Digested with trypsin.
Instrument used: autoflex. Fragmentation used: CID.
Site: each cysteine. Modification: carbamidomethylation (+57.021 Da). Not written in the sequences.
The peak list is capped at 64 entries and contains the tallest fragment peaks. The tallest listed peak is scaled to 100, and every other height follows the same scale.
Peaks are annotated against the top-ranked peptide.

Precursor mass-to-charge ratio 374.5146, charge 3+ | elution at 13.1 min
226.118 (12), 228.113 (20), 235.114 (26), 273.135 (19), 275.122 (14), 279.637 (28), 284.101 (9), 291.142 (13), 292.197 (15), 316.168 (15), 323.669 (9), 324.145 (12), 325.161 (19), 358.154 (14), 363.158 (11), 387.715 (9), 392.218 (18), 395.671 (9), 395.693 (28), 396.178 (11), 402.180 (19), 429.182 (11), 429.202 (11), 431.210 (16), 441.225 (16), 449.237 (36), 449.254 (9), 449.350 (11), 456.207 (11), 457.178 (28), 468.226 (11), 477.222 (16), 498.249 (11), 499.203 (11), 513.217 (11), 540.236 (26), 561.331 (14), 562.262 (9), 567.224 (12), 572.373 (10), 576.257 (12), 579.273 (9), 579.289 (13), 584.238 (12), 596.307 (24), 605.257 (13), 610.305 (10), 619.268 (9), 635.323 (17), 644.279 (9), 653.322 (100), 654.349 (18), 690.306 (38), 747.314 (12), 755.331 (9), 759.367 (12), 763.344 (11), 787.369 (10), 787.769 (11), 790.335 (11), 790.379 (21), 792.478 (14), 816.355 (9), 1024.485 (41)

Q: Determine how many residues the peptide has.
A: A total of 11 residues.

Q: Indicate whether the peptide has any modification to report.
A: No.

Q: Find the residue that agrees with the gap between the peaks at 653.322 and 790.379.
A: Gap: 137.057 | Match: histidine (H) | Residue mass: 137.059

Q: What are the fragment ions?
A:
y4+: 392.218
y5+: 449.237
y6+: 596.307
y7+: 653.322
y8+: 790.379
y8++: 395.693
y9++: 477.222
y10+: 1024.485
b4++: 235.114
y6-NH3+: 579.273
y7-H2O+: 635.323
y9-H2O++: 468.226
internal YHG: 358.154

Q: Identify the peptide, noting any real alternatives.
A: PAYHGFGGTSK
Confidence: 99%

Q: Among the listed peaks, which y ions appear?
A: y4, y5, y6, y7, y8, y9 and y10.

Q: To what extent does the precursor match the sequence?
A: Calculated m/z 374.5173 implies an error of -7.3 ppm.

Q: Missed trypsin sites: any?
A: No missed sites.